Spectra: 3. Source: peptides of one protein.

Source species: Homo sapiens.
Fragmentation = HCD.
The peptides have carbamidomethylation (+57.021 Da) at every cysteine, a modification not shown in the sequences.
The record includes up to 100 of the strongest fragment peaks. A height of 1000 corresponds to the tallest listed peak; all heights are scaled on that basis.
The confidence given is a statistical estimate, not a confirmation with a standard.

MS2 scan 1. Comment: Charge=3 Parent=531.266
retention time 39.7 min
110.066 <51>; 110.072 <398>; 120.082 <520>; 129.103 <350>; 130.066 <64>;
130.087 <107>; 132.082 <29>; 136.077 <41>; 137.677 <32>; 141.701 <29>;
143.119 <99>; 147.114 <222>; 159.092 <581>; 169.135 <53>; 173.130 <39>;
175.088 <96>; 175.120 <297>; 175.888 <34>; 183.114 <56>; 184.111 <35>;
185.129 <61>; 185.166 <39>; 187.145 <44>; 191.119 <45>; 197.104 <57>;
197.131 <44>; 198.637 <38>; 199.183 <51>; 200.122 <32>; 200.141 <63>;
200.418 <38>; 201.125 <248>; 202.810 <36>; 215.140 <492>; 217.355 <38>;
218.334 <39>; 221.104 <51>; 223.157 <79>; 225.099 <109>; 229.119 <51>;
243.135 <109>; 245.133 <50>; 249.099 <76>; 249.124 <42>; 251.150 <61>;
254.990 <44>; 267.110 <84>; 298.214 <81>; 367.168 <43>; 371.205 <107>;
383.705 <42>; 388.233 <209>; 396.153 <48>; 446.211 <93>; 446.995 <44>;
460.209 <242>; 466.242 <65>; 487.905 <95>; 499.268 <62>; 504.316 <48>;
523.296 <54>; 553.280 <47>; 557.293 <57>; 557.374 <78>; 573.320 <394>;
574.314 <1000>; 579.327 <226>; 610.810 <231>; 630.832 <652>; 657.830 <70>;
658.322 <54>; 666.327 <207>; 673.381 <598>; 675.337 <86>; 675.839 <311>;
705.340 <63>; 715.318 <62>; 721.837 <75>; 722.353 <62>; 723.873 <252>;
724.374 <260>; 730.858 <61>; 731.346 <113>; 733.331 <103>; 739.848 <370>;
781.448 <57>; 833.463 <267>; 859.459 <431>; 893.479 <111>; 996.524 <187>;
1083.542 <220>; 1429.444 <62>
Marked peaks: H immonium 110.07 | W immonium 159.09 | y1+ 175.12 | internal HS-CO 197.10 | a2+ 215.14 | internal HS 225.10 | b2+ 243.14 | internal EH-H2O 249.10 | internal EH 267.11 | b6++ 367.17 | y3-NH3+ 371.21 | y3+ 388.23 | internal EEH 396.15 | b7++ 460.21 | internal VWNV 499.27 | y4-NH3+ 557.29 | y4+ 574.31 | y9++ 610.81 | y10-H2O++ 666.33 | y5+ 673.38 | y10++ 675.34 | a6+ 705.34 | b6-H2O+ 715.32 | y11-H2O++ 730.86 | y11-NH3++ 731.35 | b6+ 733.33 | y11++ 739.85 | y6+ 859.46 | y7+ 996.52 | y8+ 1083.54
Possible sequences:
* LEEHSHWVWNVR [99%]

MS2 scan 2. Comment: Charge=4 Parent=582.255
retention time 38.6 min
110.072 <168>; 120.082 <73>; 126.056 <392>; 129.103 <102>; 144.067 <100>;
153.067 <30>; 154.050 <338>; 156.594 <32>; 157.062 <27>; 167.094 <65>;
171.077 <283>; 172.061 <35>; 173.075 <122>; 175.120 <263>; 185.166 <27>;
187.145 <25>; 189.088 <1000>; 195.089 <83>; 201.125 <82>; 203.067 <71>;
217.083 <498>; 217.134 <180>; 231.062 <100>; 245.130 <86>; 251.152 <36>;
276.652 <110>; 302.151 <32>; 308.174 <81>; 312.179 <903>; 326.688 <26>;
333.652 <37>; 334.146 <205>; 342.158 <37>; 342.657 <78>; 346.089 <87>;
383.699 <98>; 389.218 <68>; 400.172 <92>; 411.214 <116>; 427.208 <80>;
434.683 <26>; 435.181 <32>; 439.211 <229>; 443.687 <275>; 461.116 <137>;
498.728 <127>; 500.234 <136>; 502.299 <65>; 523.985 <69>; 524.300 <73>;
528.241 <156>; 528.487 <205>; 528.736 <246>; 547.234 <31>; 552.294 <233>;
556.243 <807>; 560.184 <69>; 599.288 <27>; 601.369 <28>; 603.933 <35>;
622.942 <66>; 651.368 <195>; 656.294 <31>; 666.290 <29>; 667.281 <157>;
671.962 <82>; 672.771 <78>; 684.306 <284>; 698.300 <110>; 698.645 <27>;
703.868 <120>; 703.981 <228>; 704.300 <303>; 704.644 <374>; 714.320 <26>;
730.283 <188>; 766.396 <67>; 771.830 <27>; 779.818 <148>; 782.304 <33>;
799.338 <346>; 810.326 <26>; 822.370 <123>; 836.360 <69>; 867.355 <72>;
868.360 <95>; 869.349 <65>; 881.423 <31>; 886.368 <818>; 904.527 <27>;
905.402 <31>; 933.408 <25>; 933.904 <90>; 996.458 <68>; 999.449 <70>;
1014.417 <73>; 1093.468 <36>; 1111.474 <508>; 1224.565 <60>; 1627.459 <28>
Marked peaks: H immonium 110.07 | F immonium 120.08 | y2++ 156.59 | internal GH-CO 167.09 | y1+ 175.12 | a2+ 189.09 | internal GH 195.09 | internal IS 201.13 | internal SD 203.07 | b2+ 217.08 | internal PF-CO 217.13 | internal DD 231.06 | internal PF 245.13 | internal HL 251.15 | internal PFG 302.15 | internal GHL 308.17 | y2+ 312.18 | y5-H2O++ 333.65 | y5-NH3++ 334.15 | internal FGH 342.16 | y5++ 342.66 | internal DDD 346.09 | y6++ 400.17 | y3+ 427.21 | y7-H2O++ 434.68 | y7-NH3++ 435.18 | internal PFGH 439.21 | y7++ 443.69 | internal DDDD 461.12 | y8++ 500.23 | internal PFGHL 552.29 | y4+ 556.24 | internal PFGHLV 651.37 | y5-H2O+ 666.29 | y5-NH3+ 667.28 | y11++ 672.77 | y5+ 684.31 | y18+++ 703.98 | y12++ 730.28 | y13++ 779.82 | y6-NH3+ 782.30 | y6+ 799.34 | y14++ 836.36 | y7-H2O+ 868.36 | y7-NH3+ 869.35 | y7+ 886.37 | y16++ 933.41 | y8+ 999.45 | y19-NH3++ 1111.47
Possible sequences:
* SEPFGHLVDDDDISDQEDHR [99%]

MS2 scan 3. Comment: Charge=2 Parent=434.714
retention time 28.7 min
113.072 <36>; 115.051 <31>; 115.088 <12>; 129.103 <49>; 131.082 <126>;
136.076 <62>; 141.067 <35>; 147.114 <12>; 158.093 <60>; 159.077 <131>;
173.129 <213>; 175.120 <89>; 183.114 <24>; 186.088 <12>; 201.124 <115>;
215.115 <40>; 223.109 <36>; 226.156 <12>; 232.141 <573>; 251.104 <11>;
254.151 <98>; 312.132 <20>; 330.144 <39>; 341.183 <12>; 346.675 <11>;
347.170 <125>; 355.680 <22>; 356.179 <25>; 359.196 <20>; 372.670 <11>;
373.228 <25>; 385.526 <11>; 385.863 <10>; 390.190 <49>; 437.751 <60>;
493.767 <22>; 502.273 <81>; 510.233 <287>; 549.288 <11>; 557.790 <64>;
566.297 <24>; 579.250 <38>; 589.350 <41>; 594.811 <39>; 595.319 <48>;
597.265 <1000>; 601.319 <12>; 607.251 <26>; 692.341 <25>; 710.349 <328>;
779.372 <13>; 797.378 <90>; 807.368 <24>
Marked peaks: a2+ 131.08 | Y immonium 136.08 | b2-H2O+ 141.07 | y1-NH3+ 158.09 | b2+ 159.08 | internal SL-CO 173.13 | y1+ 175.12 | internal SL-H2O 183.11 | internal SL 201.12 | y2-NH3+ 215.12 | internal SY-CO 223.11 | y2+ 232.14 | internal SY 251.10 | b3-H2O+ 254.15 | y3-NH3+ 330.14 | b4-H2O+ 341.18 | y6-H2O++ 346.68 | y3+ 347.17 | y6++ 355.68 | b4+ 359.20 | y7-H2O++ 390.19 | y4+ 510.23 | y5-H2O+ 579.25 | y5+ 597.27 | y6-H2O+ 692.34 | y6+ 710.35 | y7-H2O+ 779.37 | y7+ 797.38
Possible sequences:
* ASLSYDGR [99%]

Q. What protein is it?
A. EARP and GARP complex-interacting protein 1 (EIPR1, Q53HC9).

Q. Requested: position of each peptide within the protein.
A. LEEHSHWVWNVR (268-279), SEPFGHLVDDDDISDQEDHR (307-326), ASLSYDGR (364-371).

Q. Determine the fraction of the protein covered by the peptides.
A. The sequence coverage is 40 of 387 residues, equal to 10%.